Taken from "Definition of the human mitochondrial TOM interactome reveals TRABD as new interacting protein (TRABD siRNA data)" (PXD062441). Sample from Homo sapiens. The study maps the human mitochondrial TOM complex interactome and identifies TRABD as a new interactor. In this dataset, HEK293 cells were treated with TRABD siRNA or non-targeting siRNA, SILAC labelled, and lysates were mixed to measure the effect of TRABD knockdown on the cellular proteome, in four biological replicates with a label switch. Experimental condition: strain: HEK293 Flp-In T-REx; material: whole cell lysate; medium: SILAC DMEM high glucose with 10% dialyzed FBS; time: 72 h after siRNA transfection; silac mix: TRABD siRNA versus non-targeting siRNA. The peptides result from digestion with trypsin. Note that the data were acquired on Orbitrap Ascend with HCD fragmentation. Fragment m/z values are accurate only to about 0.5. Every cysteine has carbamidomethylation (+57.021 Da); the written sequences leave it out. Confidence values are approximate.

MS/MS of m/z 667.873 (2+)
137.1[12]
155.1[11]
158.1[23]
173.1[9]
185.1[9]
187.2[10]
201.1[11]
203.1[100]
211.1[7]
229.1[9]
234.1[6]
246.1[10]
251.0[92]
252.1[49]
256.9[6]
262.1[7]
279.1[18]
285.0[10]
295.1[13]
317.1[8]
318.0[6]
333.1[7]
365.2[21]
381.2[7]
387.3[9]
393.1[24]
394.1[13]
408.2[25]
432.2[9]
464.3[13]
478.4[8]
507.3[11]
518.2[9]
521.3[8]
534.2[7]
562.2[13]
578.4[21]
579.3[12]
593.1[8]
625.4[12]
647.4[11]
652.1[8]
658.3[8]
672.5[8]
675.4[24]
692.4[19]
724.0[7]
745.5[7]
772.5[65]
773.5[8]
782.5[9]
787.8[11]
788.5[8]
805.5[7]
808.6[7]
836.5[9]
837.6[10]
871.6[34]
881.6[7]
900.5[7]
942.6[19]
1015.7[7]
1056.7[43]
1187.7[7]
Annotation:
y1 155.1
y3 365.2
y4 478.4
y5 625.4
y6 772.5
y7 871.6
y8 942.6
y9 1056.7
y10 1187.7
b2 279.1
b3 393.1
b4 464.3
y1-H2O 137.1
y2-H2O 234.1
a2 251.0
y6 isotope 773.5
Peptide call: FMNAVFFLLPK(+8.01) [99%]
Modifications: a heavy SILAC label on K11
Matched intensity: 39%
Observed mass: 1333.731 Da
Residues the ladder does not order: L9-P10